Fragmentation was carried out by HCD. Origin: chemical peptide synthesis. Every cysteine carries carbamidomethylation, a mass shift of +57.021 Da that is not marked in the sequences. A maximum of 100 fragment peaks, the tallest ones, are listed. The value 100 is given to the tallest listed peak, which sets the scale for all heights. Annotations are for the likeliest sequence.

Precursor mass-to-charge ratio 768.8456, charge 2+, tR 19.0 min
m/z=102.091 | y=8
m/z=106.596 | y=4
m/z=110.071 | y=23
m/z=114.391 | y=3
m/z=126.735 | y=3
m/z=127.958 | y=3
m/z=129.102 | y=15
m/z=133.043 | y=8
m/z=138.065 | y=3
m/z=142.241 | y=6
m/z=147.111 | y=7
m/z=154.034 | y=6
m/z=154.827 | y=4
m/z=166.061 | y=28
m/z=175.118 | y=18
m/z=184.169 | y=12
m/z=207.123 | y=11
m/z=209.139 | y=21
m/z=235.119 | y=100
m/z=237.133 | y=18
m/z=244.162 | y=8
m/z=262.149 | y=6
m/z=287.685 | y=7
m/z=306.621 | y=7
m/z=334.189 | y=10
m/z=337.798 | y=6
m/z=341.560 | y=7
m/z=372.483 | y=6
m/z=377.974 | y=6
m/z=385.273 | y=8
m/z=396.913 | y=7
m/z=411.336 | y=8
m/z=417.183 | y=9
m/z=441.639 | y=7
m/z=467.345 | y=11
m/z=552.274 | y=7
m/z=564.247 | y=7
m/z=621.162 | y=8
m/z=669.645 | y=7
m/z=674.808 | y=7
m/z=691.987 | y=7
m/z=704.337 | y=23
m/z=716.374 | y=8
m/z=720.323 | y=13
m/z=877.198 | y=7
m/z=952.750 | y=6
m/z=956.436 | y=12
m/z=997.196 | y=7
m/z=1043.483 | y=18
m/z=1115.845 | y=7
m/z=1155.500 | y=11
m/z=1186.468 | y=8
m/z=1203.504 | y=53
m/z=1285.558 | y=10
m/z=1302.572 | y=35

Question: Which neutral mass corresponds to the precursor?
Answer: 1535.677 Da, calculated as (m/z − 1.00728) × 2.

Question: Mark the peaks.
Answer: 235.119 [b2], 1203.504 [y10], 1302.572 [y11], 110.071 [immonium H], 209.139 [int(HV-CO)], 237.133 [int(HV)], 1043.483 [y9], 175.118 [y1], 720.323 [y12^2], 956.436 [y8], 207.123 [a2], 334.189 [b3], 1285.558 [y11-NH3], 133.043 [immonium C(cam)], 1186.468 [y10-NH3], 262.149 [y2]

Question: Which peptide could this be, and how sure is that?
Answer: PHVCSMCGKAFSR
How sure: 0.99